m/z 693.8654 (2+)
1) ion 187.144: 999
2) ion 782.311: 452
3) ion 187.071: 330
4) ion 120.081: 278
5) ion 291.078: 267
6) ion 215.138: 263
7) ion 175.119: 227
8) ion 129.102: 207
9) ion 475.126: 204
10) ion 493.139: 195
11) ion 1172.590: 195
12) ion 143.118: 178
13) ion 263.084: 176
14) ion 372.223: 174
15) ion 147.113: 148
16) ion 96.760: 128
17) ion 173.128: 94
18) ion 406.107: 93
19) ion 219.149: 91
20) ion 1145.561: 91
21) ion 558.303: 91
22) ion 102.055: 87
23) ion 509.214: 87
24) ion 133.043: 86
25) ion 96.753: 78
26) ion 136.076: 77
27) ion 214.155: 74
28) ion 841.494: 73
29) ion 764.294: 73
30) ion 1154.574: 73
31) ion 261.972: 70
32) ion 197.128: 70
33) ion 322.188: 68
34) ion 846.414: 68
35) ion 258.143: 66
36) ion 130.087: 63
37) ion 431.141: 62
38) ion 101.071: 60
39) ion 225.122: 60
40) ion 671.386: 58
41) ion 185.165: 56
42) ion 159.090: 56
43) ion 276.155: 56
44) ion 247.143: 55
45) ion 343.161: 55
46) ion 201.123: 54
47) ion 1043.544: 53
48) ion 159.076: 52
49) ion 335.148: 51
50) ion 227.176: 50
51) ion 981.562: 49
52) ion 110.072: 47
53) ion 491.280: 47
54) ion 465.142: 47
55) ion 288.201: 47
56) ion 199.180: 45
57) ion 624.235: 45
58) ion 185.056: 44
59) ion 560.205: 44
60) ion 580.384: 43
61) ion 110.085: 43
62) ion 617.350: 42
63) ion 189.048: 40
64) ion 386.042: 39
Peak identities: 102.055 = imm E | 129.102 = y1-H2O | 130.087 = y1-NH3 | 147.113 = y1 | 159.090 = imm W | 187.144 = a2 | 197.128 = b2-H2O | 201.123 = y2-NH3 | 215.138 = b2 | 372.223 = y4 | 558.303 = y5 | 671.386 = y6 | 841.494 = y8 | 1043.544 = y10 | 1154.574 = y11-H2O | 1172.590 = y11
Call: TIESDGLLWGPAK
Estimated confidence: 0.99
PTMs: none | Mass error: -2.0 ppm | Bond coverage: 7 of 12 | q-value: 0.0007 | Precursor neutral mass: 1385.716 Da | Residues whose order the peaks leave open: T1-I2, S4-D5, G6-L7, G10-A12

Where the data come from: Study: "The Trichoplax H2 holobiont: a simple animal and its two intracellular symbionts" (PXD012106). This one is from Trichoplax sp. H2. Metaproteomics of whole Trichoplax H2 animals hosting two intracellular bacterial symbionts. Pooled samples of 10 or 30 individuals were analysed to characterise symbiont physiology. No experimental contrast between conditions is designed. Digestion enzyme: trypsin. Instrument: Q Exactive (fragmentation by HCD).